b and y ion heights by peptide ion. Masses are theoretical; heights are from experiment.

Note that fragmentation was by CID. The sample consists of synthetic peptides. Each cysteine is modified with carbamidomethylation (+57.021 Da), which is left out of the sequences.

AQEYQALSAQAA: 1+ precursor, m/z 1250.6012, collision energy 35
  (560.3038, 20) y6
  (620.2675, 20) b5
  (631.3409, 40) y7
  (691.3046, 50) b6
  (759.3995, 30) y8
  (804.3887, 190) b7
  (891.4207, 110) b8
  (922.4629, 20) y9
  (962.4578, 280) b9
  (1051.5055, 10) y10
  (1090.5164, 400) b10
  (1161.5535, 999) b11

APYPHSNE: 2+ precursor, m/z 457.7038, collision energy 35
  (148.0604, 30) y1
  (169.0972, 100) b2
  (262.1034, 40) y2
  (332.1605, 140) b3
  (349.1354, 100) y3
  (373.6588, 310) y6²⁺
  (384.1772, 120) b7²⁺
  (422.1852, 999) y7²⁺
  (486.1943, 40) y4
  (566.2722, 140) b5
  (583.2471, 320) y5
  (653.3042, 40) b6
  (746.3104, 280) y6
  (767.3471, 50) b7
  (843.3632, 30) y7

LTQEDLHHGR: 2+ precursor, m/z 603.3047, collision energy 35
  (175.1190, 40) y1
  (215.1390, 30) b2
  (232.1404, 230) y2
  (310.1748, 20) y5²⁺
  (343.1976, 60) b3
  (369.1993, 979) y3
  (432.2096, 20) y7²⁺
  (472.2402, 110) b4
  (487.7382, 999) b8²⁺
  (496.2389, 569) y8²⁺
  (506.2582, 729) y4
  (516.2489, 50) b9²⁺
  (546.7627, 919) y9²⁺
  (587.2672, 430) b5
  (619.3423, 729) y5
  (700.3512, 110) b6
  (734.3693, 450) y6
  (837.4101, 669) b7
  (863.4119, 420) y7
  (974.4690, 400) b8
  (991.4704, 340) y8
  (1031.4905, 50) b9

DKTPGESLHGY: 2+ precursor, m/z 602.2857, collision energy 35
  (239.1026, 10) y2
  (244.1292, 170) b2
  (345.1768, 210) b3
  (376.1616, 60) y3
  (381.6745, 20) y7²⁺
  (414.7085, 20) b8²⁺
  (430.2009, 30) y8²⁺
  (442.2296, 30) b4
  (480.7247, 70) y9²⁺
  (483.2380, 120) b9²⁺
  (489.2456, 40) y4
  (499.2511, 20) b5
  (511.7487, 80) b10²⁺
  (544.7722, 290) y10²⁺
  (576.2776, 90) y5
  (628.2937, 30) b6
  (705.3203, 20) y6
  (762.3417, 160) y7
  (828.4098, 30) b8
  (859.3945, 999) y8
  (960.4421, 300) y9
  (965.4687, 20) b9

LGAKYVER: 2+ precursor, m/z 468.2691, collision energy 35
  (171.1128, 60) b2
  (175.1190, 120) y1
  (242.1499, 30) b3
  (304.1616, 50) y2
  (347.6978, 150) y5²⁺
  (370.2449, 50) b4
  (383.2163, 240) y6²⁺
  (403.2299, 280) y3
  (411.7271, 719) y7²⁺
  (533.3082, 80) b5
  (566.2933, 999) y4
  (632.3766, 40) b6
  (694.3882, 180) y5
  (761.4192, 110) b7
  (765.4254, 70) y6
  (822.4468, 80) y7